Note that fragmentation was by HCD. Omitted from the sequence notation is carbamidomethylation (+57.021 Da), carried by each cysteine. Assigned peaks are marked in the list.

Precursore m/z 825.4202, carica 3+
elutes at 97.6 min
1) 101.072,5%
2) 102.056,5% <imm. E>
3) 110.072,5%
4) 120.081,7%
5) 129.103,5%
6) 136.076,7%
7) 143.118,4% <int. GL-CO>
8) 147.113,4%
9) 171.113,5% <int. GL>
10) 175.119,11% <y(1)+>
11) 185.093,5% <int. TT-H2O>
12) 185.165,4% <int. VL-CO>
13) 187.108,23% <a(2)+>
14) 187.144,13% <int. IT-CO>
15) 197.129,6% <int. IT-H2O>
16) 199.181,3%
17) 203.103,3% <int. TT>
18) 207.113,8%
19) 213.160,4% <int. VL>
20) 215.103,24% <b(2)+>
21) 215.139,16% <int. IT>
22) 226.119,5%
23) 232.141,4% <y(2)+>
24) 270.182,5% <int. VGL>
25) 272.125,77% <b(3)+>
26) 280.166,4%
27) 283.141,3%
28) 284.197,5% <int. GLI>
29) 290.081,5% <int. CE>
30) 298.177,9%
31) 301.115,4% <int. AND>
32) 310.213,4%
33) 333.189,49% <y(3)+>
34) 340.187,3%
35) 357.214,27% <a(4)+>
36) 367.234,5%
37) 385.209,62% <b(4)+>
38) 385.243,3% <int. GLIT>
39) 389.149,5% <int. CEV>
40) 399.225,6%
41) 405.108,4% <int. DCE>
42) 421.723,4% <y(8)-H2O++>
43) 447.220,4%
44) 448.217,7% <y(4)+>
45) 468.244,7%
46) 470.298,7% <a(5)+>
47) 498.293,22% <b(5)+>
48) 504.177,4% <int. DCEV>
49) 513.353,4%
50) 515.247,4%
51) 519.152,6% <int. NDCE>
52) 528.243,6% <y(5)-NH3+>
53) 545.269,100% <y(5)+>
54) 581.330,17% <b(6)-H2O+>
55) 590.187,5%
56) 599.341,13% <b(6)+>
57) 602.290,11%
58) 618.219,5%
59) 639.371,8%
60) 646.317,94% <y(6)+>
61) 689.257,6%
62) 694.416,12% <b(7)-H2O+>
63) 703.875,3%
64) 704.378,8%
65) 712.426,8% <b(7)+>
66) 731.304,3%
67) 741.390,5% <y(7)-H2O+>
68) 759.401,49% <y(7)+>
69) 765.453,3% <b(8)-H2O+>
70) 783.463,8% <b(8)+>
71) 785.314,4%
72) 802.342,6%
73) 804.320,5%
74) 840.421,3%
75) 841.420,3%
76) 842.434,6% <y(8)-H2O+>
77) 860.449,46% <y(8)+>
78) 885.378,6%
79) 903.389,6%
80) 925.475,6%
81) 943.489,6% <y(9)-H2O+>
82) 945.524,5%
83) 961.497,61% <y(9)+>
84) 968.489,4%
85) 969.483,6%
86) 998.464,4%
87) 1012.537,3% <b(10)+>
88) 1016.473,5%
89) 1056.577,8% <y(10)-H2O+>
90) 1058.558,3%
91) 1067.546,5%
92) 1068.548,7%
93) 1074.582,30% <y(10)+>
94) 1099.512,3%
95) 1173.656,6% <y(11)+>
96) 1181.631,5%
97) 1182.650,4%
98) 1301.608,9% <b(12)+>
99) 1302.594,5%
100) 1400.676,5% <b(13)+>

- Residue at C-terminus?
  Arginine, symbol R.

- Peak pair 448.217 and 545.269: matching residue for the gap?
  A residue mass of 97.053, that of proline (P), matches the observed gap of 97.052.

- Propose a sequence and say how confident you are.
  N(+0.98)VGLITLANDCEVLTTLTPDTGR [99%]